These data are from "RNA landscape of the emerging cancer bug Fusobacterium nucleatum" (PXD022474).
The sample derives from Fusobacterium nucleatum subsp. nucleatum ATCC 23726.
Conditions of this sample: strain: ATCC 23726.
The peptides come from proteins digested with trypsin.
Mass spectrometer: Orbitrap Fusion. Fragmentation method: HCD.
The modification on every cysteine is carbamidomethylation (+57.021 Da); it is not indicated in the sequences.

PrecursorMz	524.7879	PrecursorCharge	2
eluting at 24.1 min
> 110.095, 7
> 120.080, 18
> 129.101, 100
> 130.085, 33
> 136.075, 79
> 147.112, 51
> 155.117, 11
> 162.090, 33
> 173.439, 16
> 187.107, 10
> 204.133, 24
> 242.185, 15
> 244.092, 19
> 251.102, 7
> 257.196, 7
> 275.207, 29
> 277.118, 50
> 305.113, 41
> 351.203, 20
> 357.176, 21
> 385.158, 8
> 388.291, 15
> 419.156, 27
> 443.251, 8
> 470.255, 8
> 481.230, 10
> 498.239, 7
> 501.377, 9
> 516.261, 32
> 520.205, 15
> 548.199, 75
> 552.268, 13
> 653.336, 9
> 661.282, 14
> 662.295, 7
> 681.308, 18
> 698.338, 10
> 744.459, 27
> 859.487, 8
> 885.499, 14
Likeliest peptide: [Delta:H(2)C(2)]-YDNEILKK
Certainty: good
Alternative assignments: none
Theoretical neutral mass: 1047.5601 Da
Mass error: +1.1 ppm
Share of listed intensity explained: 72%
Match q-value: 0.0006
Protein match: DegT/DnrJ/EryC1/StrS aminotransferase family protein (HMPREF0397_1958, D5RFH3)
Position in protein: 282-289
Taxon: Fusobacterium nucleatum
Marked peaks: y1-H2O+ = 129.101 | y1-NH3+ = 130.085 | imm Y = 136.075 | y1+ = 147.112 | a1+ = 162.090 | internal LK = 242.185 | internal NE = 244.092 | y2-H2O+ = 257.196 | y2+ = 275.207 | a2+ = 277.118 | b2+ = 305.113 | internal NEI = 357.176 | y3+ = 388.291 | b3+ = 419.156 | y4+ = 501.377 | a4+ = 520.205 | b4+ = 548.199 | b5+ = 661.282 | y6+ = 744.459 | y7+ = 859.487